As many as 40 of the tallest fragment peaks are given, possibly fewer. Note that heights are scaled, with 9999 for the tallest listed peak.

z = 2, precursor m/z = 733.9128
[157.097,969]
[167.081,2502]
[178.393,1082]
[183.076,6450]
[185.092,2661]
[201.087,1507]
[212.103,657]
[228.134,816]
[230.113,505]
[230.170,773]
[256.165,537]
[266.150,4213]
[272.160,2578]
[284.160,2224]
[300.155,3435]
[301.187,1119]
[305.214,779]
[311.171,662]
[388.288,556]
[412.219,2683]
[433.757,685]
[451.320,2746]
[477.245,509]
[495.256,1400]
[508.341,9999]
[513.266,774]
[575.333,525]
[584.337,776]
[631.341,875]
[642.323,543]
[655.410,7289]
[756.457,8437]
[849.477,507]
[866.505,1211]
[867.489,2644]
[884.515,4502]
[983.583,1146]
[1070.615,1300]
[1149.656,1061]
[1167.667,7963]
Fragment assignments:
451.320	y1
508.341	y2
655.410	y3
756.457	y4
884.515	y5
983.583	y6
1070.615	y7
1167.667	y8
584.337	y8^2
201.087	b2
300.155	b3
866.505	y5-H2O
867.489	y5-NH3
433.757	y5-H2O^2
1149.656	y8-H2O
575.333	y8-H2O^2
183.076	b2-H2O
272.160	a3
157.097	PS-CO internal
167.081	PS-H2O internal
185.092	PS internal
212.103	QT-H2O internal
228.134	VQ internal
230.113	QT internal
266.150	VPS-H2O internal
284.160	VPS internal
412.219	PSVQ internal
513.266	PSVQT internal
305.214	intact tag
Proposed peptides:
1. [Acetyl]-SAVPSVQTFGK[TMTpro] (confidence 0.99)
Mods: acetylation on the N-terminus and a TMTpro tag on K11
Calculated mass: 1465.8101 Da
Precursor error: +0.6 ppm
Share of listed intensity explained: 91%
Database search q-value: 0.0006
Protein match: Small ribosomal subunit protein uS9A (RPS16A, P0CX51)
Location: 2-12
Stretches of unproven order: S1-A2

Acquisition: The biological source of the sample is Saccharomyces cerevisiae. The study profiles proteome and phosphoproteome changes during S-phase progression and mitotic arrest in budding yeast. Triplicate cultures were synchronized in G1 with alpha factor and released into fresh medium (harvested at 30 and 40 min, early and late S-phase) or into nocodazole (harvested at 90 min, mitotic arrest). Samples were multiplexed with TMT isobaric tags. Recorded for this sample: strain: W303; material: cells; genotype: wild type; medium: YEPD (yeast extract, peptone, glucose); method: TMT isobaric labelling. Proteins were cut into peptides with trypsin. The spectra were recorded with HCD fragmentation.